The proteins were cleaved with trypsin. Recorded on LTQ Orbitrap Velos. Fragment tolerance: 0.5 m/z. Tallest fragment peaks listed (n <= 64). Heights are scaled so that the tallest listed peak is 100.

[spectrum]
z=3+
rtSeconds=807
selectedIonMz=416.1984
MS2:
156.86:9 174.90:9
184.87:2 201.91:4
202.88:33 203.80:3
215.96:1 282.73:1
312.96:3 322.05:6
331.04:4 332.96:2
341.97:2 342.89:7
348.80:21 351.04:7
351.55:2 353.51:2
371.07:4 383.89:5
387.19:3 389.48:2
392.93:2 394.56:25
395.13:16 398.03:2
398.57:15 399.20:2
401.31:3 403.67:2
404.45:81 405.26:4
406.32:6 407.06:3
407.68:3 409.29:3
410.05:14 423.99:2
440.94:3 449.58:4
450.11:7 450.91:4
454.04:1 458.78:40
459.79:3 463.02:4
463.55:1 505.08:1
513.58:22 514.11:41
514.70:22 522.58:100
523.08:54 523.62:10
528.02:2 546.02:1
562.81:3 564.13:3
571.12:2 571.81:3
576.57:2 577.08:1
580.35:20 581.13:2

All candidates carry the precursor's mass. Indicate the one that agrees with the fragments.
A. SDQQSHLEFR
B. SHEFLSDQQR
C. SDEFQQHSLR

SDQQSHLEFR, candidate A. Matched b and y ions: 16 for A, 5 for B and 4 for C.

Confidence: 99%
Peaks accounted for:
m/z 174.90: y1
m/z 202.88: b2
m/z 312.96: b3-18
m/z 322.05: y2
m/z 331.04: b3
m/z 348.80: y8^3
m/z 351.04: y5^2
m/z 394.56: y6^2
m/z 398.57: b7^2
m/z 410.05: parent-18^3
m/z 458.78: y7^2
m/z 463.02: b8^2
m/z 513.58: y8-18^2
m/z 522.58: y8^2
m/z 564.13: y4
m/z 580.35: y9^2